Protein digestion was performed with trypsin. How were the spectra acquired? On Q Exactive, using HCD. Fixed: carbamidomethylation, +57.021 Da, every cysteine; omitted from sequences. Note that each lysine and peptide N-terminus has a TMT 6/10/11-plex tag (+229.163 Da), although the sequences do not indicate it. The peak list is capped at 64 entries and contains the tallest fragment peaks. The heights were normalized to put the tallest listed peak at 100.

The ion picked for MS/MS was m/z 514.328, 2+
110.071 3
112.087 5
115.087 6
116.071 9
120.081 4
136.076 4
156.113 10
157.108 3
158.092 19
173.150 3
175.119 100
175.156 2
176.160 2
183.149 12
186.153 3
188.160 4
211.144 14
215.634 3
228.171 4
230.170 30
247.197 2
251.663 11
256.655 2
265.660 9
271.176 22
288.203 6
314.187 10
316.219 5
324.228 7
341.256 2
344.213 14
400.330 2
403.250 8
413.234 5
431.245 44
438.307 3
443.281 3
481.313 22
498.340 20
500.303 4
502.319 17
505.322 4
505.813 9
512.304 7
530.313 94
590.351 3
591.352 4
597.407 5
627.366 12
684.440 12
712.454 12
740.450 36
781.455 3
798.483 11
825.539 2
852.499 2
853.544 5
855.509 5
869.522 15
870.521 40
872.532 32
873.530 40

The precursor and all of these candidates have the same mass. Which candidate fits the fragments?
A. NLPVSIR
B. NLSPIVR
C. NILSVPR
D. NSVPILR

D - NSVPILR.

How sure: almost certain, 99%
Assigned peaks: y1 (175.119), y2 (288.203), y4 (498.340), y5 (597.407), y6 (684.440), b1 (344.213), b2 (431.245), b3 (530.313), b4 (627.366), b5 (740.450), y1-H2O (157.108), y1-NH3 (158.092), y2-NH3 (271.176), y4-NH3 (481.313), b2-H2O (413.234), b3-H2O (512.304), a1 (316.219), a2 (403.250), a3 (502.319), a5 (712.454), precursor-H2O++ (505.322), precursor-NH3++ (505.813), internal-PI-CO (183.149), internal-PI (211.144), internal-PIL (324.228), Imm-R-NH3 (112.087), cleaved tag (230.170)